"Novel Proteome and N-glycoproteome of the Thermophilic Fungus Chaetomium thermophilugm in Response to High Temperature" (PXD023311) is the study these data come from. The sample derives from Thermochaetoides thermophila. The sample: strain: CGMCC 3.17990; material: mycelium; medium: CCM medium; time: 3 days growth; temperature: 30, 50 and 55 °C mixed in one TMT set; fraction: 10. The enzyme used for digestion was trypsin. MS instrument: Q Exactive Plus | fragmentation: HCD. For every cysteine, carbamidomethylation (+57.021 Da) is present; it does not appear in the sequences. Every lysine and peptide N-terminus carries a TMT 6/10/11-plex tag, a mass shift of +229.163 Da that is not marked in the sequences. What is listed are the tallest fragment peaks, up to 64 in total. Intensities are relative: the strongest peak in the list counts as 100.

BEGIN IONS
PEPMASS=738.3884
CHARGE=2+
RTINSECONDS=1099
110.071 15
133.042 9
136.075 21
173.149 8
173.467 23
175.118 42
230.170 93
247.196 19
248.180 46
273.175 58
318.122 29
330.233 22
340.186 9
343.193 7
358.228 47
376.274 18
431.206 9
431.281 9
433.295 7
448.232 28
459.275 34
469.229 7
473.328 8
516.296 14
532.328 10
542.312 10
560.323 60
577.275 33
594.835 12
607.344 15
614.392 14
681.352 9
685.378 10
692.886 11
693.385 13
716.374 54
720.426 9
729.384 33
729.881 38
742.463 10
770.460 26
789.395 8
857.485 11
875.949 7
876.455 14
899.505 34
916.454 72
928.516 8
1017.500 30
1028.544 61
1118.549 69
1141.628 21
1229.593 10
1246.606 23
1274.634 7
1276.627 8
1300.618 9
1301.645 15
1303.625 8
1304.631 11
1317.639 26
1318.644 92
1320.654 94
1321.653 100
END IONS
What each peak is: 133.042: immonium C(cam), 175.118: y1, 230.170: cleaved tag, 318.122: y2-NH3, 330.233: a1, 340.186: int PIE, 358.228: b1, 431.206: y3-NH3, 431.281: a2, 448.232: y3, 459.275: b2, 469.229: int PIEE, 532.328: a3, 542.312: b3-H2O, 560.323: b3, 577.275: y4, 729.384: precursor-H2O²⁺, 729.881: precursor-NH3²⁺, 742.463: a5, 770.460: b5, 899.505: b6, 916.454: y7, 1017.500: y8, 1028.544: b7, 1118.549: y9, 1141.628: b8
Leading candidate: QTTPIEELCR
Chance of being right: 99%
Modified residues: only the fixed ones | Formula: C59[13C]4H107N16[15N]O21S | Precursor error: -2.0 ppm | Backbone bonds with an ion: 8 of 9 | Observed mass: 1474.762 Da | Residues whose order the peaks leave open: P4-I5